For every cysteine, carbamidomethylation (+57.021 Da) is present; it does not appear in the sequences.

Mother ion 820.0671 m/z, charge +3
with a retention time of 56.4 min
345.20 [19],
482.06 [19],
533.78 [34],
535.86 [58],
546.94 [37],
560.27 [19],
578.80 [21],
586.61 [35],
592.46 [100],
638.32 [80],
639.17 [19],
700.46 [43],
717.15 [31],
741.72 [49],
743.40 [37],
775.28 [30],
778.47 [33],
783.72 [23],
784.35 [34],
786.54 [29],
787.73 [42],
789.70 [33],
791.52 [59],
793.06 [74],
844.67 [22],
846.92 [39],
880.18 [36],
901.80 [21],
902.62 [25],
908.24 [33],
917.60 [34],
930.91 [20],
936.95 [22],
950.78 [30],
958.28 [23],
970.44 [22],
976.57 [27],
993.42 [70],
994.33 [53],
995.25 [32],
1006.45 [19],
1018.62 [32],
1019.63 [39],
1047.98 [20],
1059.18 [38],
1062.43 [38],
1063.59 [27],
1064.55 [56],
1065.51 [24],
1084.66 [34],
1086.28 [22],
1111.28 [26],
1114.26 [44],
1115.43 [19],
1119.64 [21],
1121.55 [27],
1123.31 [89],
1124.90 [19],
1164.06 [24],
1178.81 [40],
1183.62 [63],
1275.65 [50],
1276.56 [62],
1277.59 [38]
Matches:
- M(ox)STHARPICLPCTMEANLALR 99%
PTMs: oxidation on M1
Chemical formula: C101H172N32O31S4
Monoisotopic mass: 2457.1749 Da
Mass error: +1.9 ppm
Share of listed intensity explained: 32%
Backbone bonds with an ion: 13 of 20
Protein match: Complement C2 (C2, P06681)
Position in protein: 573-593
Neutral mass: 2457.179 Da
Residues the ladder does not order: M1-T3, H4-A5, P7-I8, N17-A19, L20-R21
What each peak is: 592.46 b(10)^2, 638.32 y(11)^2, 1183.62 b(10), 535.86 b(9)^2, 1275.65 y(11), 700.46 b(6), 1178.81 y(10), 1062.43 y(18)^2, 880.18 y(15)^2, 586.61 y(5), 917.60 y(8), 1018.62 y(9), 775.28 y(13)^2, 786.54 y(7), 958.28 y(16)^2, 936.95 b(16)^2, 1086.28 b(19)^2, 901.80 b(15)^2

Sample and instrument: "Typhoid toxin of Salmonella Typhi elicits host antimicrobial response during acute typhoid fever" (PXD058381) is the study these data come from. Organism(s): Homo sapiens. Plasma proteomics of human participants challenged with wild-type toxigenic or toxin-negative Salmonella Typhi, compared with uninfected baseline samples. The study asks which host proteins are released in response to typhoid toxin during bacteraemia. Sample details: material: blood plasma, immunodepleted of 14 abundant proteins. Digestion was done with trypsin. Spectra were acquired by CID fragmentation; the instrument was LTQ Orbitrap Elite. Fragments were measured at unit resolution, so match them within 0.5 m/z.